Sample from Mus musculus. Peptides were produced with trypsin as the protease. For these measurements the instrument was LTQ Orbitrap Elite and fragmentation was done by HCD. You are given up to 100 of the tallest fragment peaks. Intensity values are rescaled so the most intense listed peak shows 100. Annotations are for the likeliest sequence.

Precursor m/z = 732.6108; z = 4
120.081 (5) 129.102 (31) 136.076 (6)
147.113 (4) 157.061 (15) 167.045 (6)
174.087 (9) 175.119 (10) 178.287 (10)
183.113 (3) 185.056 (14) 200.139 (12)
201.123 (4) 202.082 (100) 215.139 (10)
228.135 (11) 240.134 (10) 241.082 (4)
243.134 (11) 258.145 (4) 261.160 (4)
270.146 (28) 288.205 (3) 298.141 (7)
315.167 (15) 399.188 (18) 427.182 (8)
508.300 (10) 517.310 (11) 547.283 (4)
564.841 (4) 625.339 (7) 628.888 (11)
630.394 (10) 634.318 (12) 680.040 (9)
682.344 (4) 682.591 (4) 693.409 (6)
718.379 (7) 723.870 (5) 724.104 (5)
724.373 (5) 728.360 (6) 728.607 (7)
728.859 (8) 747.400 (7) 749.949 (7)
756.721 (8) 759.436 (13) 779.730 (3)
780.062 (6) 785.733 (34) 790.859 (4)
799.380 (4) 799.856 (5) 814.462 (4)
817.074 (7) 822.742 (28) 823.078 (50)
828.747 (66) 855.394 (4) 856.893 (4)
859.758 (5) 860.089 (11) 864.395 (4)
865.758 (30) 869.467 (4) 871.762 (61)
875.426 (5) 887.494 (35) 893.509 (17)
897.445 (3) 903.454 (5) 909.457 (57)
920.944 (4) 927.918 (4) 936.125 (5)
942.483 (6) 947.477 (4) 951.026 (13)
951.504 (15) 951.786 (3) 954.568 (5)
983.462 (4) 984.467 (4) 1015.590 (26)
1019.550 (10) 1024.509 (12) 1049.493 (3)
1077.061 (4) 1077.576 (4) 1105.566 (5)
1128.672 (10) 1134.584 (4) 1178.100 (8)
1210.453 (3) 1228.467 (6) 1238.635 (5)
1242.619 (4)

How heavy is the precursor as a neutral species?
2926.414 Da, found by subtracting 1.00728 from the m/z and multiplying the difference by 4.

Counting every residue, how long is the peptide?
Residue count: 25.

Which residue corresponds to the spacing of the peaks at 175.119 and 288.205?
Observed difference: 113.086. Matching residue: leucine or isoleucine (L/I). Residue mass: 113.084.

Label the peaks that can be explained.
175.119 y1 +R
288.205 y2 +L
517.310 y4 +TQ
630.394 y5 +I
759.436 y6 +E
887.494 y7 +Q
1015.590 y8 +K
508.300 y8^2
1128.672 y9 +I
564.841 y9^2
628.888 y10^2 +K
693.409 y11^2 +E
749.949 y12^2 +I
893.509 y15^2 +GTE
951.026 y16^2 +D
1019.550 y17^2 +H
680.040 y17^3
1077.061 y18^2 +D
718.379 y18^3
1134.584 y19^2 +D
756.721 y19^3
1178.100 y20^2 +S
785.733 y20^3
1242.619 y21^2 +E
828.747 y21^3
871.762 y22^3 +E
909.457 y23^3 +L
682.344 y23^4
947.477 y24^3 +N
202.082 b2 +SN
315.167 b3 +L
185.056 b2-17
298.141 b3-17
427.182 b4-17
174.087 a2
728.360 precursor-17^4
215.139 int. IT
240.134 int. EK-18
243.134 int. LE
258.145 int. EK
682.591 y23^4 isotope
728.607 precursor-17^4 isotope
728.859 precursor-17^4 2nd isotope

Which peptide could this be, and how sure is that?
1. SNLEESDDHDGTEIEKIKQEITQLR (prob. 0.99)
Apparently also in the isolation window: NLASLSDVC(cam)TINYISGNTQK (3+, m/z 733.36): y1 147.113, b2 228.135, y5 547.283, y6 634.318, y7 747.400, y9 1024.509, y11 1238.635